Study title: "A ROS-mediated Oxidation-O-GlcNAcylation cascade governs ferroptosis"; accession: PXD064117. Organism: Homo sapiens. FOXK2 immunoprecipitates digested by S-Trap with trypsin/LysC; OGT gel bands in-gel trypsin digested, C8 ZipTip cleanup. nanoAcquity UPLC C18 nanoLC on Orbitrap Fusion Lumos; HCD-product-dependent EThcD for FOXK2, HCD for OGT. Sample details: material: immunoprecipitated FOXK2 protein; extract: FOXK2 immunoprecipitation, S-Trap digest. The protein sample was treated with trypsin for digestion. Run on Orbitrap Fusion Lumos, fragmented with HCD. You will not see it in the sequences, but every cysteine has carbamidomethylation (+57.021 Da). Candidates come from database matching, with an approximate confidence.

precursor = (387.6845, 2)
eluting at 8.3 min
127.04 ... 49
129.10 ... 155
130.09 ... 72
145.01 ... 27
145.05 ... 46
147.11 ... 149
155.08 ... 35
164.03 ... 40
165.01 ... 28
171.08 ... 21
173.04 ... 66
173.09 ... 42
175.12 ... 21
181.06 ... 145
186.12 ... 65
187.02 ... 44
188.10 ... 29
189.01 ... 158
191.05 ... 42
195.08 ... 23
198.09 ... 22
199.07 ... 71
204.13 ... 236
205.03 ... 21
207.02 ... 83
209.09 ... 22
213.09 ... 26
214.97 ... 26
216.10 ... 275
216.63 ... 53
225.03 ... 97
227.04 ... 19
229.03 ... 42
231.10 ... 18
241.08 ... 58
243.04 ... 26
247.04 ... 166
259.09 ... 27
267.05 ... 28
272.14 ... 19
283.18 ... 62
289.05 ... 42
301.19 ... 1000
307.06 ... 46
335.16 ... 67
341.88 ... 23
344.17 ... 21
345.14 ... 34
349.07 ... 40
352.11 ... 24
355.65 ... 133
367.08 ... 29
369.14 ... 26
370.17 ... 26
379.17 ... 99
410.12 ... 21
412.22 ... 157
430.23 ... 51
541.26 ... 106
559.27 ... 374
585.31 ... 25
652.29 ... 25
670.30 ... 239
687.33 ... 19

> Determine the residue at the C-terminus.
Lysine (K)

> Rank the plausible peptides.
SQEEPGK
Confidence: almost certain, 99%

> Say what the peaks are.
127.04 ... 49 none
129.10 ... 155 y1-H2O
130.09 ... 72 y1-NH3
145.01 ... 27 none
145.05 ... 46 none
147.11 ... 149 y1
155.08 ... 35 int. PG
164.03 ... 40 none
165.01 ... 28 none
171.08 ... 21 none
173.04 ... 66 none
173.09 ... 42 none
175.12 ... 21 none
181.06 ... 145 none
186.12 ... 65 y2-H2O
187.02 ... 44 none
188.10 ... 29 a2
189.01 ... 158 none
191.05 ... 42 none
195.08 ... 23 none
198.09 ... 22 b2-H2O
199.07 ... 71 b2-NH3
204.13 ... 236 y2
205.03 ... 21 none
207.02 ... 83 none
209.09 ... 22 none
213.09 ... 26 none
214.97 ... 26 none
216.10 ... 275 b2
216.63 ... 53 none
225.03 ... 97 none
227.04 ... 19 none
229.03 ... 42 none
231.10 ... 18 int. EE-CO
241.08 ... 58 int. EE-H2O
243.04 ... 26 none
247.04 ... 166 none
259.09 ... 27 int. EE
267.05 ... 28 none
272.14 ... 19 none
283.18 ... 62 y3-H2O
289.05 ... 42 none
301.19 ... 1000 y3
307.06 ... 46 none
335.16 ... 67 y6-H2O^2+
341.88 ... 23 none
344.17 ... 21 y6^2+
345.14 ... 34 b3
349.07 ... 40 none
352.11 ... 24 none
355.65 ... 133 none
367.08 ... 29 none
369.14 ... 26 none
370.17 ... 26 none
379.17 ... 99 p-NH3^2+
410.12 ... 21 none
412.22 ... 157 y4-H2O
430.23 ... 51 y4
541.26 ... 106 y5-H2O
559.27 ... 374 y5
585.31 ... 25 none
652.29 ... 25 none
670.30 ... 239 y6-NH3
687.33 ... 19 y6

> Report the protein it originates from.
Forkhead box protein K1 (FOXK1, P85037), residues 369 to 375 (other genes whose proteins hold it: 1).

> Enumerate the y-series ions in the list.
y1, y2, y3, y4, y5 and y6.

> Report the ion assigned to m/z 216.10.
It is b2 at m/z 216.10: the first 2 residues (SQ), charge 1+.

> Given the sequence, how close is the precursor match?
The calculated value is m/z 387.6851, and the resulting error is -1.4 ppm.